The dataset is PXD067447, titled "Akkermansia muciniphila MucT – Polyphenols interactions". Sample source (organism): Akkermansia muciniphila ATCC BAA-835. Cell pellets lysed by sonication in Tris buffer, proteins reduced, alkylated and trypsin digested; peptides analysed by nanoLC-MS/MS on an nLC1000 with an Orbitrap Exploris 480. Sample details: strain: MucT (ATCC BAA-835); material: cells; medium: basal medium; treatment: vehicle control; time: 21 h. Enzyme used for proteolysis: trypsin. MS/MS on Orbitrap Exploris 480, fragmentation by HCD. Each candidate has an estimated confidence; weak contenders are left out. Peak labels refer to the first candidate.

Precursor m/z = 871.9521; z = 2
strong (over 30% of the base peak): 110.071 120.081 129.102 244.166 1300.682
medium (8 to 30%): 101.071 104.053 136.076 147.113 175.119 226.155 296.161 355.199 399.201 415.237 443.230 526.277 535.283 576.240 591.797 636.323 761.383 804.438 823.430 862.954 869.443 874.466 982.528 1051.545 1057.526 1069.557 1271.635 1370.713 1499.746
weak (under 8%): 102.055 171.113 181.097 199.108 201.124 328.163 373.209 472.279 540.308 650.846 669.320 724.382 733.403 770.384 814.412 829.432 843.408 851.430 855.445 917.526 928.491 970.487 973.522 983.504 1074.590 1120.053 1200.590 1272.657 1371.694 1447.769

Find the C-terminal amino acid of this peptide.
K, that is, lysine.

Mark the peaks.
y1 +K at 147.113 | y2 +P at 244.166 | y3 +E at 373.209 | y4 +V at 472.279 | y7 +SMA at 761.383 | y8 +I at 874.466 | y10 +TV at 1074.590 | y12 +PE at 1300.682 | y12(2+) at 650.846 | y13 +F at 1447.769 | y13(2+) at 724.382 | y15(2+) +PT at 823.430 | b3 +PPT at 296.161 | b4 +F at 443.230 | b6 +PE at 669.320 | b7 +T at 770.384 | b8 +V at 869.443 | b9 +I at 982.528 | b10 +S at 1069.557 | b11 +M at 1200.590 | b12 +A at 1271.635 | b13 +V at 1370.713 | b14 +E at 1499.746 | y1-H2O at 129.102 | y2-H2O at 226.155 | y3-H2O at 355.199 | b8-H2O at 851.430 | b10-H2O at 1051.545 | a4 at 415.237 | parent-H2O(2+) at 862.954 | int. AV at 171.113 | int. PT-H2O at 181.097 | int. PT at 199.108 | int. TV at 201.124 | int. PETVI at 540.308 | Imm-E at 102.055 | Imm-M at 104.053 | Imm-F at 120.081

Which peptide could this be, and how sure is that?
PPTFPETVISMAVEPK
ID confidence: almost certain, 98%

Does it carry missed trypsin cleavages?
The peptide contains none.

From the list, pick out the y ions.
y1, y2, y3, y4, y7, y8, y10, y12, y13 and y15.

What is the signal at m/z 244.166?
The ion observed at m/z 244.166 is y2. It represents the last 2 residues (PK), charge 1+.